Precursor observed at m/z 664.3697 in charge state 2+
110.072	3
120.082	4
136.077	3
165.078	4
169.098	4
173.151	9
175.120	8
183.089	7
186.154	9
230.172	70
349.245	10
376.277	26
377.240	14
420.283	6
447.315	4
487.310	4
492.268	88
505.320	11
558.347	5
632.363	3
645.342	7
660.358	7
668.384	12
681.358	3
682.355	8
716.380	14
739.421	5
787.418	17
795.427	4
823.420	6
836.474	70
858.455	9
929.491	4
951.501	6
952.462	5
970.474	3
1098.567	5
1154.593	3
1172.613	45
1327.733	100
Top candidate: (tmt)-FDPAYEK(tmt)
Confidence: secure, 99%
PTMs: a TMT 6/10/11-plex tag on the N-terminus and a TMT 6/10/11-plex tag on K7; Calculated mass: 1326.7225 Da; Intensity explained: 72%; Backbone bonds with an ion: 6 of 6; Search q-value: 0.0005; Observed mass: 1326.725 Da
Peak annotations:
mz,ion
120.082,Imm-F
136.077,Imm-Y
169.098,internal-PA
230.172,whole tag
349.245,a1
376.277,y1
377.240,b1
487.310,y2-H2O
492.268,b2
505.320,y2
632.363,a4
660.358,b4
668.384,y3
739.421,y4
795.427,a5
823.420,b5
836.474,y5
951.501,y6
952.462,b6
1327.733,parent

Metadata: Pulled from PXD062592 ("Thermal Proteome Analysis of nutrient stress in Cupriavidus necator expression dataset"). Source species: Cupriavidus necator H16. Experimental condition: strain: H16; material: cells. The proteins had been digested by trypsin. Run on Q Exactive. Processing: isotope clusters collapsed and converted to charge 1; other peaks left as measured.